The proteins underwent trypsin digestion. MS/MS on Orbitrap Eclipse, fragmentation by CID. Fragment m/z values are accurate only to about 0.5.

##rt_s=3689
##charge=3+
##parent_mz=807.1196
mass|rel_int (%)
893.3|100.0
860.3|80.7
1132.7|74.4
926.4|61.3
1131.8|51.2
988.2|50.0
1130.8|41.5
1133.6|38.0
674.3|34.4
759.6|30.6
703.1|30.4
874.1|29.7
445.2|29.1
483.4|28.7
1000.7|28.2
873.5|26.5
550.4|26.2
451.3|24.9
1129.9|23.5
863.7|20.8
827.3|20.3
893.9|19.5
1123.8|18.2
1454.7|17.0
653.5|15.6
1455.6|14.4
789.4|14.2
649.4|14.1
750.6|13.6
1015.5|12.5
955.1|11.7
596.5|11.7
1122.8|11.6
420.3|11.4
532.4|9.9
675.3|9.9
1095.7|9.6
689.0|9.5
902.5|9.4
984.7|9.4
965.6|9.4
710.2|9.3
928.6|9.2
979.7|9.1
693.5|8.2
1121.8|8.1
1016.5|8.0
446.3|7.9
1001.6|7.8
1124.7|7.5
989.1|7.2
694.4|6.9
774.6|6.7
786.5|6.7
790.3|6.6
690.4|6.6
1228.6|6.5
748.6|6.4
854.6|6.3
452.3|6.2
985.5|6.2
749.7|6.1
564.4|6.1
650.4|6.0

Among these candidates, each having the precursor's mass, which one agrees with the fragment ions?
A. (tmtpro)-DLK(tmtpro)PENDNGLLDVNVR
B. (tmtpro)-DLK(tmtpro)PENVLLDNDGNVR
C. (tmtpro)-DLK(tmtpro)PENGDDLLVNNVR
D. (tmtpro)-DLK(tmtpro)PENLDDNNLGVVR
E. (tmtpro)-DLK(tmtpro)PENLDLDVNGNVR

(tmtpro)-DLK(tmtpro)PENVLLDNDGNVR, candidate B.

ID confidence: almost certain
Ions assigned:
mz,ion
445.2,y4
674.3,y6
789.4,y7
902.5,y8
1015.5,y9
1228.6,y11
1454.7,y13
1000.7,y15^2
420.3,b1
965.6,b3
483.4,b3^2
596.5,b5^2
653.5,b6^2
703.1,b7^2
759.6,b8^2
873.5,b10^2
988.2,b12^2
750.6,b8-H2O^2
446.3,y4 M+1
675.3,y6 M+1
790.3,y7 M+1
1455.6,y13 M+1